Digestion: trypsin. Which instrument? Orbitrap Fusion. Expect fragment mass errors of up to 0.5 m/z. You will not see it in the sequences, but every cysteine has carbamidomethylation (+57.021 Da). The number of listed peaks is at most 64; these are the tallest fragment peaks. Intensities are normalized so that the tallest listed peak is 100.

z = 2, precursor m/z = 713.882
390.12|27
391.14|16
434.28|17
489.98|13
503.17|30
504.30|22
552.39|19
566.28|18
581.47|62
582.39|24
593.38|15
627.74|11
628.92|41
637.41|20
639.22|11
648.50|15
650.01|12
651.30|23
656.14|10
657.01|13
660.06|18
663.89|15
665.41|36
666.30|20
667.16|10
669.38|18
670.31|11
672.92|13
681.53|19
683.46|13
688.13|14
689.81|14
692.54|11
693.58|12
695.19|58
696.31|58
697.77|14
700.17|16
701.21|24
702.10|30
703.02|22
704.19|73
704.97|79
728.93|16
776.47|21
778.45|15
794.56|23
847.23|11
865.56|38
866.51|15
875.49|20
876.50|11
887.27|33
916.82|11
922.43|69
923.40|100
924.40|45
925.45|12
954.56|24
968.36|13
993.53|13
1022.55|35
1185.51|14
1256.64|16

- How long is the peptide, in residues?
  It contains 13 residues.

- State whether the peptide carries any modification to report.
  No reportable modification.

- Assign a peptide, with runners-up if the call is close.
  1) AVAYFVQTLESAK: 99%

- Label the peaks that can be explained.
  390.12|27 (unknown)
391.14|16 (unknown)
434.28|17 (y4)
489.98|13 (unknown)
503.17|30 (unknown)
504.30|22 (unknown)
552.39|19 (b5)
566.28|18 (unknown)
581.47|62 (unknown)
582.39|24 (unknown)
593.38|15 (y10²⁺)
627.74|11 (unknown)
628.92|41 (y11²⁺)
637.41|20 (unknown)
639.22|11 (unknown)
648.50|15 (y6)
650.01|12 (unknown)
651.30|23 (b6)
656.14|10 (unknown)
657.01|13 (unknown)
660.06|18 (unknown)
663.89|15 (unknown)
665.41|36 (unknown)
666.30|20 (unknown)
667.16|10 (unknown)
669.38|18 (unknown)
670.31|11 (unknown)
672.92|13 (unknown)
681.53|19 (unknown)
683.46|13 (unknown)
688.13|14 (unknown)
689.81|14 (unknown)
692.54|11 (unknown)
693.58|12 (unknown)
695.19|58 (unknown)
696.31|58 (unknown)
697.77|14 (unknown)
700.17|16 (unknown)
701.21|24 (unknown)
702.10|30 (unknown)
703.02|22 (unknown)
704.19|73 (unknown)
704.97|79 (precursor-H2O²⁺)
728.93|16 (unknown)
776.47|21 (y7)
778.45|15 (unknown)
794.56|23 (unknown)
847.23|11 (unknown)
865.56|38 (unknown)
866.51|15 (unknown)
875.49|20 (y8)
876.50|11 (y8+i)
887.27|33 (unknown)
916.82|11 (unknown)
922.43|69 (unknown)
923.40|100 (unknown)
924.40|45 (unknown)
925.45|12 (unknown)
954.56|24 (unknown)
968.36|13 (unknown)
993.53|13 (b9)
1022.55|35 (y9)
1185.51|14 (y10)
1256.64|16 (y11)

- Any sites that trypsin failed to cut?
  There are none.